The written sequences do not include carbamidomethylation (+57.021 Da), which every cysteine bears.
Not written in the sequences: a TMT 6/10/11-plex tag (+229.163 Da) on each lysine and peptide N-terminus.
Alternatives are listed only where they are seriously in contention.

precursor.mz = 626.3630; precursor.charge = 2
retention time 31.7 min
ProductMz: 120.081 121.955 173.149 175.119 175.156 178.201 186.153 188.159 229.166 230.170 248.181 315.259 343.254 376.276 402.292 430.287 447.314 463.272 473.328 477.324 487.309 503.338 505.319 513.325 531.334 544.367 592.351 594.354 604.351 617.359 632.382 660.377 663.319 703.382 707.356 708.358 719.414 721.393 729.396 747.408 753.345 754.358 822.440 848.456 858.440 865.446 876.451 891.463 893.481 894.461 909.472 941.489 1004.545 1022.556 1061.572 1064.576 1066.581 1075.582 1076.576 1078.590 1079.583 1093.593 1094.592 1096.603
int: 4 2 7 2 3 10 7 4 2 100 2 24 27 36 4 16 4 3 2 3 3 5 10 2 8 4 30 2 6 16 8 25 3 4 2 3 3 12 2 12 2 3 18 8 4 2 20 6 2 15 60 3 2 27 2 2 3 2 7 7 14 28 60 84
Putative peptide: LSTESEK
Assignment confidence: 99%
PTMs: only the fixed ones; Calculated monoisotopic mass: 1250.7124 Da; Precursor mass error: -0.7 ppm; Explained intensity: 57%; Backbone bonds with an ion: 6 of 6; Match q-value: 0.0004; Protein's organism: Mus musculus; Neutral mass: 1250.711 Da; Order not shown by the fragments: none
Interpreted peaks: y1 (376.276) | y2 (505.319) | y3 (592.351) | y4 (721.393) | y5 (822.440) | y6 (909.472) | b1 (343.254) | b2 (430.287) | b3 (531.334) | b4 (660.377) | b5 (747.408) | b6 (876.451) | y2-H2O (487.309) | y4-H2O (703.382) | y6-H2O (891.463) | b3-H2O (513.325) | b5-H2O (729.396) | b6-H2O (858.440) | a1 (315.259) | a2 (402.292) | a3 (503.338) | a4 (632.382) | a5 (719.414) | a6 (848.456) | precursor-H2O 2+ (617.359) | whole tag (230.170)

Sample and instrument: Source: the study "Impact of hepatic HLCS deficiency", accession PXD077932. Sample species: Mus musculus. The sample: run type: fraction series; material: liver; genotype: Hlcs floxed; time: 24 h fasted; tmt mix: eGFP-injected control and iCre-injected Hlcs liver knockout; fraction: 13. Enzyme: trypsin. Fragmentation was carried out by HCD, with Orbitrap Fusion Lumos as the instrument.